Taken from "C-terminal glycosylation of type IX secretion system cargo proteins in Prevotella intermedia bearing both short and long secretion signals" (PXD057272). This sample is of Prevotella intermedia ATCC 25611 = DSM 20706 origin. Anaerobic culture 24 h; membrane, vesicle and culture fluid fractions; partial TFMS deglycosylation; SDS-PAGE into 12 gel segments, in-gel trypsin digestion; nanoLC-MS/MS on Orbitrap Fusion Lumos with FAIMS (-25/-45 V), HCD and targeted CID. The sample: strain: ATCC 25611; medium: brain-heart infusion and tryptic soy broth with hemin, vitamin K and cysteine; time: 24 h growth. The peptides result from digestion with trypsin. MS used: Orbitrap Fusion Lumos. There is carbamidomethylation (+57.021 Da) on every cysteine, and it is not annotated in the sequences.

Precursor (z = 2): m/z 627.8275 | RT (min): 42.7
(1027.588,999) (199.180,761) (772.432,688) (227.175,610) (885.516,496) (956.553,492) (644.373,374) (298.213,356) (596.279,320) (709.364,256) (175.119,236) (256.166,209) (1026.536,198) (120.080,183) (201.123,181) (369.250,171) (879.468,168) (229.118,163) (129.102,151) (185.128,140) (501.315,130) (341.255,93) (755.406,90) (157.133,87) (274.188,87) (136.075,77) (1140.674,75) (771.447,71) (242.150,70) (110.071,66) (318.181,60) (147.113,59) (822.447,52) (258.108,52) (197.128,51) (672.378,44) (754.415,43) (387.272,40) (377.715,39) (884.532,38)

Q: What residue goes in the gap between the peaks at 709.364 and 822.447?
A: Gap: 113.083 | Match: leucine or isoleucine (L/I) | Residue mass: 113.084

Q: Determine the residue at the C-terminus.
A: Arginine [R].

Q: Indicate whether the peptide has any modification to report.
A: No, there is none to report.

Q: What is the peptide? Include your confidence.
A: VEFGLLGSYNR (secure)

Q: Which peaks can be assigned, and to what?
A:
mz,ion
175.119,y(1)
596.279,y(5)
709.364,y(6)
822.447,y(7)
879.468,y(8)
1026.536,y(9)
229.118,b(2)
201.123,a(2)
318.181,int(FGL)
120.080,imm(F)
136.075,imm(Y)

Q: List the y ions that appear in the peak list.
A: y1, y5, y6, y7, y8 and y9.